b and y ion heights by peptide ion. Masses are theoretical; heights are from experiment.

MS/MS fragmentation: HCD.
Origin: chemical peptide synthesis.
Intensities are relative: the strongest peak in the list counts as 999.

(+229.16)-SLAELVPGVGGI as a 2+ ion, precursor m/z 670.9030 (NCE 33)
1) 132.1019 40 = y1
2) 189.1234 30 = y2
3) 246.1448 50 = y3
4) 317.2022 20 = b1
5) 345.2133 40 = y4
6) 402.2347 20 = y5
7) 430.2863 30 = b2
8) 499.2875 999 = y6
9) 501.3234 50 = b3
10) 598.3559 20 = y7
11) 630.3660 270 = b4
12) 743.4501 679 = b5
13) 842.5185 839 = b6
14) 996.5927 50 = b8
15) 1095.6611 20 = b9

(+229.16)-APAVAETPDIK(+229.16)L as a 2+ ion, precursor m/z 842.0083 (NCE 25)
1) 301.2073 999 = b1
2) 398.2601 10 = b2
3) 469.2972 90 = b3
4) 489.3598 130 = y2
5) 568.3656 220 = b4
6) 602.4438 480 = y3
7) 639.4027 110 = b5
8) 691.9083 370 = y11(2+)
9) 768.4453 150 = b6
10) 776.4610 370 = b11(2+)
11) 814.5236 310 = y5
12) 869.4930 170 = b7
13) 915.5712 150 = y6
14) 1044.6139 70 = y7
15) 1081.5728 270 = b9
16) 1115.6510 160 = y8
17) 1194.6567 30 = b10
18) 1214.7194 30 = y9
19) 1285.7565 20 = y10
20) 1382.8092 390 = y11

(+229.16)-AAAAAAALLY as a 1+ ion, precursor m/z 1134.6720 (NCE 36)
1) 301.2073 210 = b1
2) 372.2444 330 = b2
3) 443.2816 559 = b3
4) 514.3187 789 = b4
5) 585.3558 909 = b5
6) 656.3929 999 = b6
7) 727.4300 799 = b7
8) 840.5141 180 = b8
9) 953.5981 20 = b9

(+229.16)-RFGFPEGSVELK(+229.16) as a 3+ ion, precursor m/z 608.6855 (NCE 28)
1) 193.6393 50 = b1(2+)
2) 245.1835 30 = y2(2+)
3) 295.6842 30 = b3(2+)
4) 359.2390 40 = y4(2+)
5) 369.2184 120 = b4(2+)
6) 376.2757 809 = y1
7) 386.2713 50 = b1
8) 417.7448 110 = b5(2+)
9) 482.2661 549 = b6(2+)
10) 489.3598 819 = y2
11) 510.7769 190 = b7(2+)
12) 544.3135 120 = y8(2+)
13) 554.2928 490 = b8(2+)
14) 603.8271 460 = b9(2+)
15) 618.4024 999 = y3
16) 668.3484 450 = b10(2+)
17) 717.4708 200 = y4
18) 724.8904 70 = b11(2+)
19) 737.4296 90 = b4
20) 804.5028 60 = y5
21) 834.4824 500 = b5
22) 861.5243 220 = y6
23) 963.5250 40 = b6
24) 990.5669 40 = y7
25) 1020.5464 40 = b7
26) 1087.6196 30 = y8
27) 1107.5785 50 = b8

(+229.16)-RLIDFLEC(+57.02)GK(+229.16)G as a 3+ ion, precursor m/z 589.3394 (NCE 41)
1) 193.6393 90 = b1(2+)
2) 250.1813 50 = b2(2+)
3) 306.7234 40 = b3(2+)
4) 325.6783 20 = y4(2+)
5) 364.2368 999 = b4(2+)
6) 386.2713 60 = b1
7) 433.2972 50 = y2
8) 437.7710 170 = b5(2+)
9) 490.3187 280 = y3
10) 494.3131 80 = b6(2+)
11) 499.3554 50 = b2
12) 558.8344 100 = b7(2+)
13) 612.4395 40 = b3
14) 650.3493 360 = y4
15) 727.4664 330 = b4
16) 779.3919 280 = y5
17) 874.5348 130 = b5
18) 892.4760 50 = y6
19) 987.6189 30 = b6
20) 1039.5444 80 = y7
21) 1116.6615 40 = b7
22) 1333.7136 20 = b9

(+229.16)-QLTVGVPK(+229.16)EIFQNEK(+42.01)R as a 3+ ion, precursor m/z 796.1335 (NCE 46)
1) 120.0811 90 = imm F
2) 175.1190 370 = y1
3) 345.2245 440 = y2
4) 358.2288 999 = b1
5) 471.3128 420 = b2
6) 474.2671 70 = y3
7) 572.3605 430 = b3
8) 588.3100 50 = y4
9) 641.4184 20 = b8(2+)
10) 671.4290 120 = b4
11) 705.9397 70 = b9(2+)
12) 716.3686 50 = y5
13) 728.4504 400 = b5
14) 762.4817 20 = b10(2+)
15) 780.4408 50 = y10(2+)
16) 827.5188 110 = b6
17) 863.4370 60 = y6
18) 976.5211 90 = y7
19) 1105.5636 30 = y8
20) 1559.8743 40 = y10

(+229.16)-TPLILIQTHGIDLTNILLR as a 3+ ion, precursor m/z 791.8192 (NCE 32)
1) 175.1190 170 = y1
2) 288.2030 40 = y2
3) 331.2179 300 = b1
4) 401.2871 60 = y3
5) 514.3712 30 = y4
6) 541.3547 290 = b3
7) 623.8896 100 = b9(2+)
8) 628.4141 60 = y5
9) 632.8723 360 = y11(2+)
10) 652.4004 260 = b10(2+)
11) 654.4388 779 = b4
12) 683.3961 100 = y12(2+)
13) 708.9424 80 = b11(2+)
14) 729.4617 130 = y6
15) 747.4254 40 = y13(2+)
16) 766.4559 170 = b12(2+)
17) 767.5228 899 = b5
18) 803.9674 40 = y14(2+)
19) 822.9979 50 = b13(2+)
20) 842.5458 360 = y7
21) 860.5094 30 = y15(2+)
22) 873.5218 20 = b14(2+)
23) 880.6069 400 = b6
24) 917.0515 20 = y16(2+)
25) 930.5433 100 = b15(2+)
26) 957.5728 400 = y8
27) 973.5935 30 = y17(2+)
28) 987.0853 60 = b16(2+)
29) 1008.6655 230 = b7
30) 1022.1199 80 = y18(2+)
31) 1043.6273 20 = b17(2+)
32) 1070.6569 220 = y9
33) 1109.7131 230 = b8
34) 1127.6783 999 = y10
35) 1246.7721 10 = b9
36) 1264.7372 340 = y11
37) 1365.7849 240 = y12
38) 1493.8435 100 = y13
39) 1606.9275 40 = y14
40) 1720.0116 20 = y15

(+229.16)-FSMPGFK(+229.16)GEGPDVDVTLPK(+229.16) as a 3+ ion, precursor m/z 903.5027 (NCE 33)
1) 376.2757 90 = y1
2) 377.2386 140 = b1
3) 464.2707 130 = b2
4) 473.3285 999 = y2
5) 586.4125 120 = y3
6) 595.3112 240 = b3
7) 627.3595 110 = b7(2+)
8) 655.8702 40 = b8(2+)
9) 687.4603 160 = y4
10) 720.3915 290 = b9(2+)
11) 748.9022 120 = b10(2+)
12) 786.5287 220 = y5
13) 797.4286 20 = b11(2+)
14) 854.9421 509 = b12(2+)
15) 896.4538 30 = b6
16) 901.5556 90 = y6
17) 907.0272 30 = y13(2+)
18) 961.9897 330 = b14(2+)
19) 980.5614 10 = y14(2+)
20) 1000.6240 150 = y7
21) 1009.0721 20 = y15(2+)
22) 1011.5240 90 = b15(2+)
23) 1057.5985 150 = y16(2+)
24) 1062.0479 110 = b16(2+)
25) 1118.5898 80 = b17(2+)
26) 1123.1188 20 = y17(2+)
27) 1166.6348 50 = y18(2+)
28) 1167.1162 60 = b18(2+)
29) 1212.7037 20 = y9
30) 1253.7117 10 = b7
31) 1269.7252 40 = y10
32) 1455.7892 10 = y12

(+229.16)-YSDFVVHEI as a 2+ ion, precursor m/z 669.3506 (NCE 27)
1) 261.1445 20 = y2
2) 393.2336 10 = b1
3) 398.2034 539 = y3
4) 497.2718 100 = y4
5) 539.2820 779 = b7(2+)
6) 595.2925 150 = b3
7) 603.8033 999 = b8(2+)
8) 742.3609 110 = b4
9) 841.4293 330 = b5
10) 940.4977 779 = b6
11) 1077.5566 30 = b7